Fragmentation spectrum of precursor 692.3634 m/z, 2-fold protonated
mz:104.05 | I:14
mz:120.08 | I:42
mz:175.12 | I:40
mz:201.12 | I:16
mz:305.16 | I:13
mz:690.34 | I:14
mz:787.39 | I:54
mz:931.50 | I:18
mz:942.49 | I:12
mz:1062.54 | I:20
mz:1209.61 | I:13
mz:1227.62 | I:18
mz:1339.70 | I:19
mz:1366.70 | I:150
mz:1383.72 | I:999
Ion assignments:
- 175.12: y(1) +R
- 942.49: y(7)
- 1227.62: y(10) +VGE
- 931.50: b(8)
- 1062.54: b(9) +M
- 1209.61: b(10) +F
- 305.16: y(2)-NH3
- 1383.72: prec
- 104.05: imm M
- 120.08: imm F
Candidates, best first:
#1 RVGEQFTLMFR 0.90
Chemical formula: C62H98N18O16S | Precursor mass error: -0.5 ppm | Explained intensity: 82% | Source protein: Tubulin beta chain (TB927.1.2330, Q4GYY6) | Organism: Trypanosoma brucei | Neutral mass: 1382.712 Da | Order not fixed by the main ion series: V2-E4, Q5-L8

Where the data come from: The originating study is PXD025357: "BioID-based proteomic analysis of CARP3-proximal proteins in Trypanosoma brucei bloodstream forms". Species sampled: Trypanosoma brucei. Conditions of this sample: material: cells; time: bloodstream form. The protease used was trypsin. For these measurements the instrument was Q Exactive. Processing: isotope clusters collapsed and converted to charge 1; other peaks left as measured.